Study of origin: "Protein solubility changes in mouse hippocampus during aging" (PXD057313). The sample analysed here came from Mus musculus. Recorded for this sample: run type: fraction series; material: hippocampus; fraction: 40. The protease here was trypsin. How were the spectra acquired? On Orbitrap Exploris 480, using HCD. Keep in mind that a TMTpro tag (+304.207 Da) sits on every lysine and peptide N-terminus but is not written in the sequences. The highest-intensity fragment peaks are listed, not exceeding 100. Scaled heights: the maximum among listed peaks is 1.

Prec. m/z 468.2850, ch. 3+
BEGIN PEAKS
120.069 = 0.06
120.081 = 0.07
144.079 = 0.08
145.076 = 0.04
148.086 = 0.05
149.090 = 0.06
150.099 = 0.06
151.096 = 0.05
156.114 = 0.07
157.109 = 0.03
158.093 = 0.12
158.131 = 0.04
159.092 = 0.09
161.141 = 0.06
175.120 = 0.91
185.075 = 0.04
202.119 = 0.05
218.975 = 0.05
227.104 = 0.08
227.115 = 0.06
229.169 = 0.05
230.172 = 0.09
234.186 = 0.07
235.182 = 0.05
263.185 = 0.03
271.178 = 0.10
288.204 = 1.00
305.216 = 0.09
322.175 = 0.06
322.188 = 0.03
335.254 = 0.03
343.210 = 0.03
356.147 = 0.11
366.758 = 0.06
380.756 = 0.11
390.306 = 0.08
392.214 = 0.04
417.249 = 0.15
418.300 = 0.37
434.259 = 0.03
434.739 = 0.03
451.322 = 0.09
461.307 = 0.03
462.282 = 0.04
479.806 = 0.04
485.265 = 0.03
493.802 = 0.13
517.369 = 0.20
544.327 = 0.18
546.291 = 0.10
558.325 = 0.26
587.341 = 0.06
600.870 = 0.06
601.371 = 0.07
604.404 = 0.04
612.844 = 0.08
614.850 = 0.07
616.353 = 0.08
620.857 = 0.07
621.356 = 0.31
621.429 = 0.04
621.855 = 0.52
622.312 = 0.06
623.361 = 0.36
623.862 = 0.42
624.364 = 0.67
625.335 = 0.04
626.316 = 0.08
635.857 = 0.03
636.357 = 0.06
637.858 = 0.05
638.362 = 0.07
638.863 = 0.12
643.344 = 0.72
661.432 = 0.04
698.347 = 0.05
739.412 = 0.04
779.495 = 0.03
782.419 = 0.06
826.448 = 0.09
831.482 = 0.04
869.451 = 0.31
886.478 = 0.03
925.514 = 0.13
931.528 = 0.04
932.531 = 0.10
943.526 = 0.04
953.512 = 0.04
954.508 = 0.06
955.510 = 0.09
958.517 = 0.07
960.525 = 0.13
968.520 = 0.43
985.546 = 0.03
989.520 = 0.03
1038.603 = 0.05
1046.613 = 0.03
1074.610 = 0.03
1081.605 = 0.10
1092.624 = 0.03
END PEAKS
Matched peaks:
y1 +R: 175.120
y2 +L: 288.204
y3 +E: 417.249
y4 +E: 546.291
y5 +P: 643.344
y5^2+: 322.175
y7 +SR: 886.478
y8 +V: 985.546
b1 +I: 418.300
b2 +V: 517.369
b3 +S: 604.404
b4^2+ +R: 380.756
b6^2+ +PE: 493.802
b7^2+ +E: 558.325
y1-H2O: 157.109
y1-NH3: 158.093
y2-NH3: 271.178
y5-H2O: 625.335
y5-NH3: 626.316
y6-NH3: 782.419
y7-NH3: 869.451
y7-H2O^2+: 434.739
y8-NH3: 968.520
a1: 390.306
precursor-H2O^3+: 462.282
PE internal: 227.104
VSR internal: 343.210
PEE internal: 356.147
whole tag: 305.216
Peptide call: IVSRPEELR, probability 99%
Matched intensity: 48%
Protein: T-complex protein 1 subunit gamma (Cct3, P80318)
Taxon: Mus musculus
Measured neutral mass: 1401.833 Da
Residues the ladder does not order: none